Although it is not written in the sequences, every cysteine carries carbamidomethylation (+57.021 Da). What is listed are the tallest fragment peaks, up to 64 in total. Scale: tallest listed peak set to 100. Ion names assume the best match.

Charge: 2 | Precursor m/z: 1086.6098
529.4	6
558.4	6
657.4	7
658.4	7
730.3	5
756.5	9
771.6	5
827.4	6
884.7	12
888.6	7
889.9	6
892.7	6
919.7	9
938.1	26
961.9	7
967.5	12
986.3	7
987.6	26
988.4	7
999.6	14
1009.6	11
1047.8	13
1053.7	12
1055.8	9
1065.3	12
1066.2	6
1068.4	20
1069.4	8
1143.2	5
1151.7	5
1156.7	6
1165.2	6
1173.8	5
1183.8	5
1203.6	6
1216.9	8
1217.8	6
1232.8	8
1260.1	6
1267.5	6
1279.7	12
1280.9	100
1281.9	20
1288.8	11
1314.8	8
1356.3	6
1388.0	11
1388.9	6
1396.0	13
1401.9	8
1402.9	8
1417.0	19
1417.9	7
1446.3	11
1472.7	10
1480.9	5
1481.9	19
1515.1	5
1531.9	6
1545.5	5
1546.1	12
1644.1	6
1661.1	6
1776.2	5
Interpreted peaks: 529.4 [y(4)], 658.4 [y(5)], 756.5 [b(7)], 771.6 [y(6)], 884.7 [y(7)], 888.6 [y(15)(2+)], 892.7 [b(8)], 938.1 [y(16)(2+)], 987.6 [y(17)(2+)], 999.6 [y(8)], 1009.6 [b(18)(2+)], 1053.7 [y(9)-NH3], 1156.7 [b(11)-NH3], 1173.8 [b(11)], 1183.8 [y(10)], 1280.9 [y(11)], 1281.9 [y(11) 13C], 1288.8 [b(12)], 1401.9 [b(13)], 1402.9 [b(13) 13C], 1417.0 [y(12)], 1417.9 [y(12) 13C], 1515.1 [b(14)], 1546.1 [y(13)], 1661.1 [y(14)], 1776.2 [y(15)]
Rank 1: VVVVDDEK[Label:13C(6)15N(2)]PIADILEFNLK[Label:13C(6)15N(2)] (near certain, 99%)
Mods: a heavy SILAC label on K8 and a heavy SILAC label on K19
Explained intensity: 53%
Residues the ladder does not order: I10-A11, F16-L18

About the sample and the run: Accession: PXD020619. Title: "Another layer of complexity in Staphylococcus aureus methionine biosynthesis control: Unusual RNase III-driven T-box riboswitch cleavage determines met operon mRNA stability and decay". organism=Staphylococcus aureus subsp. aureus str. Newman. Experimental condition: strain: Newman; material: cells; medium: chemically defined medium without methionine; treatment: methionine addition after methionine deprivation; dose: 10 mM methionine. enzyme=trypsin. Fragment masses are of low resolution, good to about 0.5 m/z.